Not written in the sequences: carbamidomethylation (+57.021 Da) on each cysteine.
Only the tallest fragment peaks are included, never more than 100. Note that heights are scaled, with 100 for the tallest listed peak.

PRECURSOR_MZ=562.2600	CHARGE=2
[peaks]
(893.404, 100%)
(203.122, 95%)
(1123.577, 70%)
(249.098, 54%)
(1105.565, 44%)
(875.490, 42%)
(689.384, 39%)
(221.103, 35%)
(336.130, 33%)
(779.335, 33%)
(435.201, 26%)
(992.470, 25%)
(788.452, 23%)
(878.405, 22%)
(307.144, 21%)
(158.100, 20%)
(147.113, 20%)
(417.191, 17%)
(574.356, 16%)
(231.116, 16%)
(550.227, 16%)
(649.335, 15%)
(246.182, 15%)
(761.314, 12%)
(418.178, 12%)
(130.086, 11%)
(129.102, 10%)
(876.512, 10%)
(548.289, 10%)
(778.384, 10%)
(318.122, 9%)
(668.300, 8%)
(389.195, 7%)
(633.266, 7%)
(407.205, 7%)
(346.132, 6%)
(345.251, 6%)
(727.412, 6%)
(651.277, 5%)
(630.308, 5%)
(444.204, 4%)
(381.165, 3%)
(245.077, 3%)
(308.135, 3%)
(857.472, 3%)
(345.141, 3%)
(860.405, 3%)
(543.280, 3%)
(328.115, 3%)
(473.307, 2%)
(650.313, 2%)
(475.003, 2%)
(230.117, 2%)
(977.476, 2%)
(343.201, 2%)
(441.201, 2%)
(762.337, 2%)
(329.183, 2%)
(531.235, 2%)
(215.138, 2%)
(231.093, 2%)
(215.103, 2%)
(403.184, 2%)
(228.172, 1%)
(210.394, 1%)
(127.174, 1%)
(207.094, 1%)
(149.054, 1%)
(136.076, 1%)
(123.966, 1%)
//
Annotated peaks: y1-H2O+ = 129.102, y1-NH3+ = 130.086, y1+ = 147.113, a2+ = 203.122, b2+ = 231.116, y2+ = 307.144, TIQ internal = 343.201, y3-H2O+ = 417.191, y3-NH3+ = 418.178, y3+ = 435.201, y4+ = 548.289, y5+ = 649.335, y6+ = 778.384, y7+ = 893.404, y8+ = 992.470
Candidate: MVDETIQCK (prob. 99%)
Modifications: only the fixed ones; Elemental formula: C45H78N12O17S2; Error: +0.5 ppm; Matched intensity: 39%; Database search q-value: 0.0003; Protein: Uncharacterized protein LOC113505135 (LOC113505135, A0A7E5WSA1); Protein positions: 624-632; Species: Trichoplusia ni; Measured neutral mass: 1122.505 Da; Order not fixed by the main ion series: none

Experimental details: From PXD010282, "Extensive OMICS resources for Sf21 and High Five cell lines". The study covers Spodoptera frugiperda and Trichoplusia ni. The sample: strain: High Five; material: cells; extract: tryptic peptides, high pH reversed-phase prefractionated; method: MaxQuant Andromeda peak list, HCD FTMS. The proteins were cleaved with trypsin. Charge deconvolution was applied to those fragments whose charge was readable.